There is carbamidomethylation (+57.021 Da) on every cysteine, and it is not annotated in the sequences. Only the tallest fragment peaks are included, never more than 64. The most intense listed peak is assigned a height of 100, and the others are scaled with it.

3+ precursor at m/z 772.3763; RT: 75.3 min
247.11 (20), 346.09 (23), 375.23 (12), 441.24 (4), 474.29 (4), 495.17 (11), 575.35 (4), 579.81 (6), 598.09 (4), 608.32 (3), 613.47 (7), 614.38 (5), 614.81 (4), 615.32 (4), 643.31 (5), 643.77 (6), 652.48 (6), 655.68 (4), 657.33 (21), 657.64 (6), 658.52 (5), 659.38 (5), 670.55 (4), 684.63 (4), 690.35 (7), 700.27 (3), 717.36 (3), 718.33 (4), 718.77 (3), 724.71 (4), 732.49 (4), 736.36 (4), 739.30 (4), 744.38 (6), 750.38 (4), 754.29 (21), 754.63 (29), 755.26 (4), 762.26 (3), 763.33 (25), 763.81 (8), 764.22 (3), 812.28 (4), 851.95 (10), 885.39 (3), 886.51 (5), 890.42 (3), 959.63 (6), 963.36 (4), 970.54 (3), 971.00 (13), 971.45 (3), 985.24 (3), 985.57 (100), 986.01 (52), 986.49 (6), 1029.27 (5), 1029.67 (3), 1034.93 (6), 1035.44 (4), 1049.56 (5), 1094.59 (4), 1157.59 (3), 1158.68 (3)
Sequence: DMVPAVSEEAKPVTSGDGAVPMK
Chance of being right: 90%
Formula: C98H163N25O35S2
Precursor error: -4.9 ppm
Share of listed intensity explained: 39%
Backbone bonds with an ion: 8 of 22
Protein: Myosin motor domain-containing protein (AB1Y20_021352, A0AB34JKD2)
Measured neutral mass: 2314.107 Da
Residues whose order the peaks leave open: D1-M2, P4-V6, S7-A10, P12-G16, D17-A19, P21-K23
Peak annotations: [(985.57, "y20++"), (346.09, "b3"), (657.33, "y20+++"), (247.11, "b2"), (971.00, "b20++"), (375.23, "y3"), (851.95, "y17++"), (613.47, "b6"), (474.29, "y4"), (1158.68, "y12"), (1157.59, "b11"), (1029.67, "b10"), (717.36, "y7")]

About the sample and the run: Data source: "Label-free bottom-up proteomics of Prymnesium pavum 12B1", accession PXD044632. Source species: Prymnesium parvum. The sample: strain: 12B1; material: lyophilized cell pellet; extract: tryptic peptides (urea/SDS lysate). Proteins were subjected to digestion with trypsin. Mass spectrometer Orbitrap Fusion, fragmentation CID. Expect fragment mass errors of up to 0.5 m/z.